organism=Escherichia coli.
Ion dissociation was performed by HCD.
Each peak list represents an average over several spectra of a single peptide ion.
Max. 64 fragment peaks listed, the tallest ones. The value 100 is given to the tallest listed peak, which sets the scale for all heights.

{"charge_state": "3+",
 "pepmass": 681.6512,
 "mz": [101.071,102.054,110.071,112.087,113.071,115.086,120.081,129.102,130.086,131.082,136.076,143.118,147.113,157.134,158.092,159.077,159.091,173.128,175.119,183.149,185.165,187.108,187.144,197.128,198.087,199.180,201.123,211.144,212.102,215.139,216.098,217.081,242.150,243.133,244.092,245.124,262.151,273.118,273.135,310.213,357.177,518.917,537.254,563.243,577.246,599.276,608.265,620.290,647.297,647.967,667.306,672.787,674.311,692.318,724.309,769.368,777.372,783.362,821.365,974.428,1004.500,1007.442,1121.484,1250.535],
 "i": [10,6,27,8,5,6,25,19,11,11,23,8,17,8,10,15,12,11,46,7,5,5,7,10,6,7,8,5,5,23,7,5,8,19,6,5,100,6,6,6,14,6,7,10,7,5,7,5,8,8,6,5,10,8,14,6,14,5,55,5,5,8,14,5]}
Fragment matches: 175.119 = y1, 262.151 = y2, 777.372 = y7, 1004.500 = y9, 647.967 = y18^3, 159.077 = b2, 273.118 = b3, 158.092 = y1-NH3, 131.082 = a2, 245.124 = a3, 101.071 = Q immonium, 102.054 = E immonium, 112.087 = R-NH3 immonium
Rank 1: TGNTDSLALQNIGLETDSR with a potassium ion in place of a proton (+37.956 Da); the site is not settled
Confidence in the match: good
Could also be: nothing close
Source protein: Soluble pyridine nucleotide transhydrogenase (sthA, P27306) | Position in protein: 272-290 | Species: Escherichia coli